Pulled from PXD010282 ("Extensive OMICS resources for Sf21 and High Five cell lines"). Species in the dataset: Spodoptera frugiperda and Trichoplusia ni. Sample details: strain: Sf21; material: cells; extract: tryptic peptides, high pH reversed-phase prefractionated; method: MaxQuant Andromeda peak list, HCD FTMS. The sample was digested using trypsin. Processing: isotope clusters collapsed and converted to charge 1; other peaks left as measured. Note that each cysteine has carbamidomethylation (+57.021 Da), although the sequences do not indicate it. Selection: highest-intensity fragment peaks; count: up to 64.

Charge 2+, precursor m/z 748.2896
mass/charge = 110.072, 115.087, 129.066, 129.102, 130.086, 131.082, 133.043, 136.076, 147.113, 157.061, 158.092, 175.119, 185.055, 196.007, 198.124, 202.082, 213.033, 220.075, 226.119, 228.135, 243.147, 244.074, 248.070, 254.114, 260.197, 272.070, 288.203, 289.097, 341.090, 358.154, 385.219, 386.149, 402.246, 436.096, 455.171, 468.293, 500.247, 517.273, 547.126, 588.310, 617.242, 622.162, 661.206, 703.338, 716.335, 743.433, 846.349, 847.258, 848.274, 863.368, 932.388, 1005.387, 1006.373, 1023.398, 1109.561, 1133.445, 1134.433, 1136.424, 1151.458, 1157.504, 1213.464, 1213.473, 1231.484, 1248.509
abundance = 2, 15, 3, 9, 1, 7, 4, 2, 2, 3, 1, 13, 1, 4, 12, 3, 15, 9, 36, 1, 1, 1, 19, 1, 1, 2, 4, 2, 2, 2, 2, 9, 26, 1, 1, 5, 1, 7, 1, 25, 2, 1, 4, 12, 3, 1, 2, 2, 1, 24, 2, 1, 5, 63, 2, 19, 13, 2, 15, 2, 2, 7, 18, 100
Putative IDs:
  SCPQCCDADNLR (firm)
Modified residues: only the fixed ones; Molecular formula: C55H90N20O23S3; Calculated mass: 1494.5650 Da; Error: -0.2 ppm; Matched intensity: 80%; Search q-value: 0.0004; Protein match: Uncharacterized protein LOC118279006 (LOC118279006, A0A9R0F3W3); Protein's organism: Spodoptera frugiperda; Order not fixed by the main ion series: S1-C2
Annotation: imm(C(cam)) at 133.043, y1-NH3+ at 158.092, y1+ at 175.119, internal PQ-CO at 198.124, a2+ at 220.075, internal PQ at 226.119, internal NL at 228.135, b2+ at 248.070, y2+ at 288.203, internal QC at 289.097, y3-NH3+ at 385.219, internal CPQ at 386.149, y3+ at 402.246, internal CCD at 436.096, b4-H2O+ at 455.171, y4-NH3+ at 500.247, y4+ at 517.273, y5+ at 588.310, internal PQCCD at 661.206, y6+ at 703.338, y7-NH3+ at 846.349, y7+ at 863.368, y8-H2O+ at 1005.387, y8-NH3+ at 1006.373, y8+ at 1023.398, y9-H2O+ at 1133.445, y9-NH3+ at 1134.433, y9+ at 1151.458, y10-NH3+ at 1231.484, y10+ at 1248.509